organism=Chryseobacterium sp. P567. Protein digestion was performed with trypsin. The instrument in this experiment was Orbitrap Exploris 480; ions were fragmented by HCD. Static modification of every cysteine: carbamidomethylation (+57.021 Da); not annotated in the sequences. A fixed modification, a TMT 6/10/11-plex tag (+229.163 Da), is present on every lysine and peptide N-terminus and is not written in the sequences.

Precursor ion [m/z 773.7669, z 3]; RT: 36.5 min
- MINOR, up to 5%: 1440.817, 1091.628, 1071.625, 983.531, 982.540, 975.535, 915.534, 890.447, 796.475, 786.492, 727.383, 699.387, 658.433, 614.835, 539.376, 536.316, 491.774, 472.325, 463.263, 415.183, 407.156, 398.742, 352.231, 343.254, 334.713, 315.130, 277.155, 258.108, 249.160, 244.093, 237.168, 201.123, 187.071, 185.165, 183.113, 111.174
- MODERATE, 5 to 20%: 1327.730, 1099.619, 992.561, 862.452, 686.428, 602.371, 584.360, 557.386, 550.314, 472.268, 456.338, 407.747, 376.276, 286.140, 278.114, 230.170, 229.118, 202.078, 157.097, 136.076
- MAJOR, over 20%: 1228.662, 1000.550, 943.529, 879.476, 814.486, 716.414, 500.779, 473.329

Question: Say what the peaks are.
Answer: 376.276: y1 | 473.329: y2 | 237.168: y2++ | 602.371: y3 | 716.414: y4 | 879.476: y5 | 992.561: y6 | 1091.628: y7 | 343.254: b1 | 456.338: b2 | 557.386: b3 | 686.428: b4 | 814.486: b5 | 943.529: b6 | 1000.550: b7 | 1099.619: b8 | 1228.662: b9 | 1327.730: b10 | 1440.817: b11 | 584.360: y3-H2O | 699.387: y4-NH3 | 862.452: y5-NH3 | 975.535: y6-NH3 | 539.376: b3-H2O | 796.475: b5-H2O | 982.540: b7-H2O | 983.531: b7-NH3 | 658.433: a4 | 786.492: a5 | 915.534: a6 | 1071.625: a8 | 157.097: int GV | 187.071: int EG | 201.123: int VE-CO | 229.118: int VE | 244.093: int NE | 249.160: int IY-CO | 258.108: int EQ | 277.155: int IY | 278.114: int YN | 286.140: int EGV | 315.130: int QEG | 407.156: int YNE | 415.183: int EGVE | 136.076: Imm-Y | 230.170: whole tag

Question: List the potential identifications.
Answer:
1) LITEQEGVEVIYNEPK: firm

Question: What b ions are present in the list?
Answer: b1, b2, b3, b4, b5, b6, b7, b8, b9, b10 and b11.